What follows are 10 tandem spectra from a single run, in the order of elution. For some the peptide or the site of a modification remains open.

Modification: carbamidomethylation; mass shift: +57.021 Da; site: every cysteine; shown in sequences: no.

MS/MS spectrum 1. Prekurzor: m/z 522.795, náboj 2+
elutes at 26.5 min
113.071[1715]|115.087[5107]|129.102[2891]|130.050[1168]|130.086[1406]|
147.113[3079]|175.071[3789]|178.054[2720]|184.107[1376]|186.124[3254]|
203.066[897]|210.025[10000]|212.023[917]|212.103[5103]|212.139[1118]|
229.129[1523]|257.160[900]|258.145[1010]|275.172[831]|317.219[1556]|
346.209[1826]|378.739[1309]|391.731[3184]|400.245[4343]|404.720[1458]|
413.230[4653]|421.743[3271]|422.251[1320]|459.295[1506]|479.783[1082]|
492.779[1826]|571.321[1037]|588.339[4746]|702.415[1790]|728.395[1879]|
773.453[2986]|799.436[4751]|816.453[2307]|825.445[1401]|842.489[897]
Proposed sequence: none found

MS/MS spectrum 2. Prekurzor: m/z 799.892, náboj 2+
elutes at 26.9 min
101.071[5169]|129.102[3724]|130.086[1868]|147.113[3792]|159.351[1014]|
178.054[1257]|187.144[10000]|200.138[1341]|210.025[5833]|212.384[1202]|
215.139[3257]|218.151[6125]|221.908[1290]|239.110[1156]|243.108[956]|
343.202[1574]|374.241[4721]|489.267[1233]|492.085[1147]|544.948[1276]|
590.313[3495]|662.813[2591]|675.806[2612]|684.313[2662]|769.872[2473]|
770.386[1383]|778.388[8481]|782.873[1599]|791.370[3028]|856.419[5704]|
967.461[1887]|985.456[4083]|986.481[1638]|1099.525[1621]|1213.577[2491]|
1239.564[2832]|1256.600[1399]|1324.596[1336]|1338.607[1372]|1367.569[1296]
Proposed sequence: unidentified

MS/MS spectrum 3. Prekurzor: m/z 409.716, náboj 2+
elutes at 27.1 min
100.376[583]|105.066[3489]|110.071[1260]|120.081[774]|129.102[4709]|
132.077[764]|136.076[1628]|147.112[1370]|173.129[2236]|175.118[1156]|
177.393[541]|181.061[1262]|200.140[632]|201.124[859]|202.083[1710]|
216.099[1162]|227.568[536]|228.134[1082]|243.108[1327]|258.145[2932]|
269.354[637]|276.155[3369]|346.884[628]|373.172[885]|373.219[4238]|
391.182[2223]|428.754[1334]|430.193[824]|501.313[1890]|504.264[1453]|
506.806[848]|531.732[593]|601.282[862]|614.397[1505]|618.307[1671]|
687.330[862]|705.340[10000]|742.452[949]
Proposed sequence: ISNLDEK, 95%
Chemical formula: C34H59N9O14
Marked peaks:
100.376[583] ?|105.066[3489] ?|110.071[1260] ?|120.081[774] ?|129.102[4709] y1-H2O|
132.077[764] ?|136.076[1628] ?|147.112[1370] y1|173.129[2236] a2|175.118[1156] ?|
177.393[541] ?|181.061[1262] ?|200.140[632] int. NL-CO|201.124[859] b2|202.083[1710] int. SN|
216.099[1162] ?|227.568[536] ?|228.134[1082] int. NL|243.108[1327] ?|258.145[2932] y2-H2O|
269.354[637] ?|276.155[3369] y2|346.884[628] ?|373.172[885] y3-H2O|373.219[4238] ?|
391.182[2223] y3|428.754[1334] ?|430.193[824] int. SNLD|501.313[1890] ?|504.264[1453] y4|
506.806[848] ?|531.732[593] ?|601.282[862] y5-NH3|614.397[1505] ?|618.307[1671] y5|
687.330[862] y6-H2O|705.340[10000] y6|742.452[949] ?

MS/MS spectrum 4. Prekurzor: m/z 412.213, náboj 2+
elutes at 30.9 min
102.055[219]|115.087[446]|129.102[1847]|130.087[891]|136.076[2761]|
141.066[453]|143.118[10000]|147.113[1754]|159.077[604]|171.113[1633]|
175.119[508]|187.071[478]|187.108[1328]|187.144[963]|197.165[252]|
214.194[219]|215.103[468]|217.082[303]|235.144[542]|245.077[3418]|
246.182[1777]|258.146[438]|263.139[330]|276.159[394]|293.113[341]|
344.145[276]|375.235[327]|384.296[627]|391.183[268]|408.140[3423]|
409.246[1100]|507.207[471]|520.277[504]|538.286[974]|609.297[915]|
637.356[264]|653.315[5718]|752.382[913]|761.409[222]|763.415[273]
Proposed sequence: AVDEYVK, 98%
Chemical formula: C37H58N8O13
Marked peaks:
102.055[219] Imm-E|115.087[446] ?|129.102[1847] y1-H2O|130.087[891] y1-NH3|136.076[2761] Imm-Y|
141.066[453] ?|143.118[10000] a2|147.113[1754] y1|159.077[604] ?|171.113[1633] b2|
175.119[508] ?|187.071[478] ?|187.108[1328] int. VD-CO|187.144[963] ?|197.165[252] ?|
214.194[219] ?|215.103[468] int. VD|217.082[303] int. DE-CO|235.144[542] int. YV-CO|245.077[3418] int. DE|
246.182[1777] y2|258.146[438] a3|263.139[330] int. YV|276.159[394] ?|293.113[341] int. EY|
344.145[276] int. VDE|375.235[327] ?|384.296[627] ?|391.183[268] ?|408.140[3423] int. DEY|
409.246[1100] y3|507.207[471] int. VDEY|520.277[504] y4-H2O|538.286[974] y4|609.297[915] ?|
637.356[264] ?|653.315[5718] y5|752.382[913] y6|761.409[222] ?|763.415[273] ?

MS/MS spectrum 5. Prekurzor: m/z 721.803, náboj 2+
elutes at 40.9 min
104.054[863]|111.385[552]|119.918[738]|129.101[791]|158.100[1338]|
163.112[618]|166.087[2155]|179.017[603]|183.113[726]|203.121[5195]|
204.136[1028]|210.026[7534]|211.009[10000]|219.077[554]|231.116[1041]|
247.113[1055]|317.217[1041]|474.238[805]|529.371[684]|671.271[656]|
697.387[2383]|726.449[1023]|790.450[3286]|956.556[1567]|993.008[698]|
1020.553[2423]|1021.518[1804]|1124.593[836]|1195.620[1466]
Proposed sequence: none found

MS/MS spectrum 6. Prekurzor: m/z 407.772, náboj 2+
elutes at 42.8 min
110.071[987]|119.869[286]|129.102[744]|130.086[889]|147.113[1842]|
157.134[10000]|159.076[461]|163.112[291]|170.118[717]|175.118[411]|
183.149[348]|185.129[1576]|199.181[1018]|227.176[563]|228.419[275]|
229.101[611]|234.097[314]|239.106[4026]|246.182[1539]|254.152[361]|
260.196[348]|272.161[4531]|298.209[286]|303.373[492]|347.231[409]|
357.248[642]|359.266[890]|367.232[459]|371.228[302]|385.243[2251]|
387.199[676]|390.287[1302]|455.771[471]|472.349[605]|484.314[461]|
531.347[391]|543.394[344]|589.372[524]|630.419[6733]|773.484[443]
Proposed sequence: AISALLVK, 95%
Chemical formula: C38H71N9O10
Marked peaks:
110.071[987] ?|119.869[286] ?|129.102[744] y1-H2O|130.086[889] y1-NH3|147.113[1842] y1|
157.134[10000] a2|159.076[461] int. SA|163.112[291] ?|170.118[717] ?|175.118[411] ?|
183.149[348] ?|185.129[1576] b2|199.181[1018] int. LL-CO|227.176[563] int. LL|228.419[275] ?|
229.101[611] ?|234.097[314] ?|239.106[4026] ?|246.182[1539] y2|254.152[361] b3-H2O|
260.196[348] ?|272.161[4531] b3|298.209[286] ?|303.373[492] ?|347.231[409] ?|
357.248[642] ?|359.266[890] y3|367.232[459] ?|371.228[302] ?|385.243[2251] int. ISAL|
387.199[676] ?|390.287[1302] ?|455.771[471] ?|472.349[605] y4|484.314[461] ?|
531.347[391] ?|543.394[344] y5|589.372[524] ?|630.419[6733] y6|773.484[443] ?

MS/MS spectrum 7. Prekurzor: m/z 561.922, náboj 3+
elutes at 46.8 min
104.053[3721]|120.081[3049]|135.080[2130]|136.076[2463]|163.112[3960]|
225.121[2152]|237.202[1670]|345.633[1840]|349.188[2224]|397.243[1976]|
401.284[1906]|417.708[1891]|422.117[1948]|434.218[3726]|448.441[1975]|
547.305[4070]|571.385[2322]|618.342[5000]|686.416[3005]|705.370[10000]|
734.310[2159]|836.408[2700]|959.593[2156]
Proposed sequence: LDGM(ox)TADQMSALMQR, 85%; alternatively LDGMTADQM(ox)SALMQR, 5%
Chemical formula: C66H114N20O25S3
Marked peaks (top candidate):
104.053[3721] Imm-M|120.081[3049] ?|135.080[2130] ?|136.076[2463] ?|163.112[3960] ?|
225.121[2152] ?|237.202[1670] ?|345.633[1840] ?|349.188[2224] ?|397.243[1976] ?|
401.284[1906] ?|417.708[1891] ?|422.117[1948] ?|434.218[3726] y3|448.441[1975] ?|
547.305[4070] y4|571.385[2322] ?|618.342[5000] y5|686.416[3005] ?|705.370[10000] y6|
734.310[2159] ?|836.408[2700] y7|959.593[2156] ?

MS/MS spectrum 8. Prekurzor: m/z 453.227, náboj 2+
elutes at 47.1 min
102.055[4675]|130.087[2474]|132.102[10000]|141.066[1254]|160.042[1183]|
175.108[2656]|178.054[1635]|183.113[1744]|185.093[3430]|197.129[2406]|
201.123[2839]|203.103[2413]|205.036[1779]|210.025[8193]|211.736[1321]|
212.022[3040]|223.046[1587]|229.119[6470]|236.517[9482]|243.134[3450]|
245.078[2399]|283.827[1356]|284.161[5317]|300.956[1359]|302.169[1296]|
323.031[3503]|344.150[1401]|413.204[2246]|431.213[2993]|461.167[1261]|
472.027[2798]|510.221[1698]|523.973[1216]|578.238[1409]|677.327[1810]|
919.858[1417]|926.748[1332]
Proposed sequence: TTVEVDEI, 70%; alternatively something else, 30%
Marked peaks:
102.055[4675] Imm-E|130.087[2474] ?|132.102[10000] y1|141.066[1254] ?|160.042[1183] ?|
175.108[2656] a2|178.054[1635] ?|183.113[1744] ?|185.093[3430] b2-H2O|197.129[2406] ?|
201.123[2839] ?|203.103[2413] b2|205.036[1779] ?|210.025[8193] ?|211.736[1321] ?|
212.022[3040] ?|223.046[1587] ?|229.119[6470] ?|236.517[9482] ?|243.134[3450] y2-H2O|
245.078[2399] ?|283.827[1356] ?|284.161[5317] b3-H2O|300.956[1359] ?|302.169[1296] b3|
323.031[3503] ?|344.150[1401] ?|413.204[2246] b4-H2O|431.213[2993] b4|461.167[1261] ?|
472.027[2798] ?|510.221[1698] ?|523.973[1216] ?|578.238[1409] ?|677.327[1810] ?|
919.858[1417] ?|926.748[1332] ?

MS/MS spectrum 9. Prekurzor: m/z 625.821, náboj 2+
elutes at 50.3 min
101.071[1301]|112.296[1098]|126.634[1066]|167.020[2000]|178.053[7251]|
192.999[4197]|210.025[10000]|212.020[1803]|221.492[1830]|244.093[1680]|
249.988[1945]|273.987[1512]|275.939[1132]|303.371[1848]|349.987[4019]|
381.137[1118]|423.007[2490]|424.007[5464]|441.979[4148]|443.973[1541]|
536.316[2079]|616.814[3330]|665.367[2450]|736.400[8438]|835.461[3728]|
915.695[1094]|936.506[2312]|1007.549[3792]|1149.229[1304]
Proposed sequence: QDATVAELFTR, 99%
Chemical formula: C54H87N15O19
Marked peaks:
101.071[1301] a1|112.296[1098] ?|126.634[1066] ?|167.020[2000] ?|178.053[7251] ?|
192.999[4197] ?|210.025[10000] ?|212.020[1803] ?|221.492[1830] ?|244.093[1680] b2|
249.988[1945] ?|273.987[1512] ?|275.939[1132] ?|303.371[1848] ?|349.987[4019] ?|
381.137[1118] ?|423.007[2490] ?|424.007[5464] ?|441.979[4148] ?|443.973[1541] ?|
536.316[2079] y4|616.814[3330] precursor-H2O++|665.367[2450] y5|736.400[8438] y6|835.461[3728] y7|
915.695[1094] ?|936.506[2312] y8|1007.549[3792] y9|1149.229[1304] ?

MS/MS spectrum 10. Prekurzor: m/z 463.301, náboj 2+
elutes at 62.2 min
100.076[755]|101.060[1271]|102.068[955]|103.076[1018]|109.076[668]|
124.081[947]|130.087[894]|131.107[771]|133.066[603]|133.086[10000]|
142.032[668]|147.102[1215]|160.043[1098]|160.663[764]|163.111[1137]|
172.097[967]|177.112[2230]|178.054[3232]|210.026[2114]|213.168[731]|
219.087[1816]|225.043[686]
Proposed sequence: no peptide assigned

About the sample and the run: Digestion was done with trypsin. Tandem mass spectra were obtained on Q Exactive by means of HCD fragmentation.